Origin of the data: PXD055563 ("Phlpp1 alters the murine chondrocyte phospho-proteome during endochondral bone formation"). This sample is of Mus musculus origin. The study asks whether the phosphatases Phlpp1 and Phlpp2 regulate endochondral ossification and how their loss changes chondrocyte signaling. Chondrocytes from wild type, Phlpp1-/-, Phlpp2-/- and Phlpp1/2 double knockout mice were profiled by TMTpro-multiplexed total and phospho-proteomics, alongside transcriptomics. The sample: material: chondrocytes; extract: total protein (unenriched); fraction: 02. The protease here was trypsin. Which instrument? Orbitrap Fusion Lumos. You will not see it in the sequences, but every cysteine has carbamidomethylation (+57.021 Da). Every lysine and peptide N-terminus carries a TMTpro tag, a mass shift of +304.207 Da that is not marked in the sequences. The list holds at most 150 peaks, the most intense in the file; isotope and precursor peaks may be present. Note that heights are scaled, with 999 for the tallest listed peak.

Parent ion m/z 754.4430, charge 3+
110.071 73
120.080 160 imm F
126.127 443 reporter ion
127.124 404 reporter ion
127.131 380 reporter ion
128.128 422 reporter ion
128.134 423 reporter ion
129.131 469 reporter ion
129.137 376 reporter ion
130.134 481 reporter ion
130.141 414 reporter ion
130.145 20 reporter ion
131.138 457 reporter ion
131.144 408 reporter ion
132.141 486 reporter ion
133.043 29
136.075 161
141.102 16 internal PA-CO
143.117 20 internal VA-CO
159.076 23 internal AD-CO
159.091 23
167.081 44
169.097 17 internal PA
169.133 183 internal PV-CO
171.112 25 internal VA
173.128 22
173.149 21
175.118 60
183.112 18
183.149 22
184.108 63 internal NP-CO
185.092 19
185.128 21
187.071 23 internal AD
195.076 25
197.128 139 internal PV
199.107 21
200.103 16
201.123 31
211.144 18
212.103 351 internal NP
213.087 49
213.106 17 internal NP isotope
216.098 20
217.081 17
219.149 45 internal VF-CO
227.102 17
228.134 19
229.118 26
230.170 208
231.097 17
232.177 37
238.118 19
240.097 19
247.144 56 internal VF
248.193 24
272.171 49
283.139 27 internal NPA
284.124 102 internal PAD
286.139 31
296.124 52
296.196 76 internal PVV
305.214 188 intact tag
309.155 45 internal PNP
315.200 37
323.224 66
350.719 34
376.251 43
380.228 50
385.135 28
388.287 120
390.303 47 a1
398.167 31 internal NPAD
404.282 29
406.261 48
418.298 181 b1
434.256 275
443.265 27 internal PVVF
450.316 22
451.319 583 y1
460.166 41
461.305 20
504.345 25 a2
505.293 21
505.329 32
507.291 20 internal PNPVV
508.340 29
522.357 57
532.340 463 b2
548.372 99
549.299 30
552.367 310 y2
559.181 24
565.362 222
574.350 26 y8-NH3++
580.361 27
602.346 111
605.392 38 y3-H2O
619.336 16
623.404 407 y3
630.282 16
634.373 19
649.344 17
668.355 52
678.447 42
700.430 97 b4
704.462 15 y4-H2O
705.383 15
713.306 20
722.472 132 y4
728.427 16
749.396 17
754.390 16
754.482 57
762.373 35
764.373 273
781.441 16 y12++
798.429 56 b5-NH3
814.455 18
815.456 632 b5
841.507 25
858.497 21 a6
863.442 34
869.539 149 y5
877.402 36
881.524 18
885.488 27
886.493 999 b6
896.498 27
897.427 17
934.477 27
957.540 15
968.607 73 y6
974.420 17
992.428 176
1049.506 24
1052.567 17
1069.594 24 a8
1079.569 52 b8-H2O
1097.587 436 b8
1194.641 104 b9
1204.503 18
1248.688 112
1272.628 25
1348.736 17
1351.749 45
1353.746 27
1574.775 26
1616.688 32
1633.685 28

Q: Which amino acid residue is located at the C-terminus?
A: Lysine, written K.

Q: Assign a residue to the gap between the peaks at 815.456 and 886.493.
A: The interval measures 71.037 and matches alanine (A), residue mass 71.037.

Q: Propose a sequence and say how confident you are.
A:
1) LNPADAPNPVVFVATK - confident, 99%

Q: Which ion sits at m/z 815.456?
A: For m/z 815.456, the assignment is b5: the first 5 residues (LNPAD), charge 1+.

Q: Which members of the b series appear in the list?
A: b1, b2, b4, b5, b6, b8 and b9.